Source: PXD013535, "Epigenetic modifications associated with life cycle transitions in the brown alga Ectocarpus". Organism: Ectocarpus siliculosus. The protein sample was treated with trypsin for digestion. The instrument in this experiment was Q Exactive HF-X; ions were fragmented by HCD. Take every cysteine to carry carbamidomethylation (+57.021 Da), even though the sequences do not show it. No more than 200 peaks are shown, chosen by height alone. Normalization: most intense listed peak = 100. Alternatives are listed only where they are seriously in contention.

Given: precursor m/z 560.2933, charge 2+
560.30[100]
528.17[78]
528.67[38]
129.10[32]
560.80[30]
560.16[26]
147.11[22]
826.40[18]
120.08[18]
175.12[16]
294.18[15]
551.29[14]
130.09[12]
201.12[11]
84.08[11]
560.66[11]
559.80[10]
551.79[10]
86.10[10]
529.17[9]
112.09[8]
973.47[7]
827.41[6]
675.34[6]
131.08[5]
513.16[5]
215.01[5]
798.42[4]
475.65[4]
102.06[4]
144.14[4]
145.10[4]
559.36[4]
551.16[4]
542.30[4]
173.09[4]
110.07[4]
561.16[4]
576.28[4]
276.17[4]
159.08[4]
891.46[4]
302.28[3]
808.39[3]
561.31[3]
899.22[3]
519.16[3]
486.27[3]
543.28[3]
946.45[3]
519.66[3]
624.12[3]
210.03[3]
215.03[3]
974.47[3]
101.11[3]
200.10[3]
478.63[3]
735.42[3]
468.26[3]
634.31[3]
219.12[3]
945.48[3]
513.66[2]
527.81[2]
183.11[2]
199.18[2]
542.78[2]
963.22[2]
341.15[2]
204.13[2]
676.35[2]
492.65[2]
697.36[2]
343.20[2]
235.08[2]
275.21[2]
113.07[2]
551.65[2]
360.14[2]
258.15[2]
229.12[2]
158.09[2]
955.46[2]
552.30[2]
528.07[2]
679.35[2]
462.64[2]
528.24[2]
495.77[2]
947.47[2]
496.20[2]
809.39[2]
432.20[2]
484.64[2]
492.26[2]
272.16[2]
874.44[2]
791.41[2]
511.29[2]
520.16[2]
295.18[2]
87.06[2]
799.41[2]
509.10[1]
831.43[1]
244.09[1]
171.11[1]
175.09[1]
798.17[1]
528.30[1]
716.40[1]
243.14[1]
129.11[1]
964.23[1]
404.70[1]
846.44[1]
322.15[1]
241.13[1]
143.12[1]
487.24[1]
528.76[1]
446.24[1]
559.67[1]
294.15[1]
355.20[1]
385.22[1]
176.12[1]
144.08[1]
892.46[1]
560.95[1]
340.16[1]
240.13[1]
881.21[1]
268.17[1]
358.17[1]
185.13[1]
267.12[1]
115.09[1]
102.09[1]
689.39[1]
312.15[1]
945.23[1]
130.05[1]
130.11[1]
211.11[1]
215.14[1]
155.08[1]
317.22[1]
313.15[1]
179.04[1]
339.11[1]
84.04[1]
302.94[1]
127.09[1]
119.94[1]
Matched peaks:
m/z 84.04: imm. E-H2O
m/z 84.08: imm. K-NH3
m/z 87.06: imm. N
m/z 101.11: imm. K
m/z 102.06: a1
m/z 112.09: imm. R-NH3
m/z 120.08: imm. F
m/z 129.10: y1-H2O
m/z 129.11: imm. R
m/z 130.09: y1-NH3
m/z 147.11: y1
m/z 201.12: a2
m/z 211.11: b2-H2O
m/z 229.12: b2
m/z 276.17: y2-H2O
m/z 294.18: y2
m/z 295.18: y2+i
m/z 312.15: b3-H2O
m/z 341.15: PNE internal
m/z 404.70: b7-H2O²⁺
m/z 446.24: y7²⁺
m/z 468.26: b4-H2O
m/z 486.27: b4
m/z 487.24: b8²⁺
m/z 495.77: y8²⁺
m/z 551.29: precursor-H2O²⁺
m/z 551.79: precursor-H2O²⁺+i
m/z 634.31: y5
m/z 679.35: b6-H2O
m/z 697.36: b6
m/z 808.39: b7-H2O
m/z 809.39: b7-H2O+i
m/z 826.40: b7
m/z 827.41: b7+i
m/z 874.44: y7-NH3
m/z 891.46: y7
m/z 892.46: y7+i
m/z 945.48: a8
m/z 955.46: b8-H2O
m/z 973.47: b8
m/z 974.47: b8+i
First choice: EVTRPNEFK
Posterior probability: 99%
Modified residues: none
Monoisotopic mass: 1118.5720 Da
Precursor mass error: +0.0 ppm
Share of listed intensity explained: 31%
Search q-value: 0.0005
Measured neutral mass: 1118.572 Da
Termini: one end was not made by the enzyme
Residues the ladder does not order: T3-R4, P5-N6